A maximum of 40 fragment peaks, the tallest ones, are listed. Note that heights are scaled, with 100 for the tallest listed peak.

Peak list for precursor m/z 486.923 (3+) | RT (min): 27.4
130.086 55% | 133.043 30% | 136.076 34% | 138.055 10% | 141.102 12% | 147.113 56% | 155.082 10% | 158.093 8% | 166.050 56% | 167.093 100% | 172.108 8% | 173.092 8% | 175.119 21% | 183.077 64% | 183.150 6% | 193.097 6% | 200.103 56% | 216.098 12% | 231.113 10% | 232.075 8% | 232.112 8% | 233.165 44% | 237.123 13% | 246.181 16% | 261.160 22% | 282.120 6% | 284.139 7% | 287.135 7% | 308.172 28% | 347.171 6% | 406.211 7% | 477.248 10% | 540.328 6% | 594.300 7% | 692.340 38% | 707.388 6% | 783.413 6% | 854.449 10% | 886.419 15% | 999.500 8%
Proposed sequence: AQFILH[Carbamidomethyl]SQAC[Carbamidomethyl]VK
How sure: 90%
Molecular formula: C64H103N19O18S
Monoisotopic mass: 1457.7449 Da
Share of listed intensity explained: 60%
Bonds covered: 10 of 11
Protein match: Complement C3 (C3, A0A9L0RG95)
Residues: 784-795
Measured neutral mass: 1457.747 Da
Marked peaks:
mz,ion
183.077,b2-NH3+
147.113,y1+
200.103,b2+
130.086,y1-NH3+
233.165,int(FI-CO)
692.340,y6+
133.043,immonium C(cam)
308.172,int(LH[Carbamidomethyl])
261.160,int(FI)
246.181,y2+
886.419,y7+
216.098,int(SQ)
477.248,y4+
854.449,b7+
232.075,int(AC[Carbamidomethyl])
999.500,y8+
172.108,a2+
406.211,y3+
287.135,int(SQA)
347.171,b3+
282.120,int(H[Carbamidomethyl]S)

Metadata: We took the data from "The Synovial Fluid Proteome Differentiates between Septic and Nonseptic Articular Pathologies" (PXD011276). Organism: Equus caballus. Experimental condition: material: synovial fluid; health: osteoarthritis; extract: ProteoMiner low-abundance protein enrichment, on-bead tryptic digest. Enzyme used for proteolysis: trypsin. The mass spectrometer used for acquisition was Q Exactive.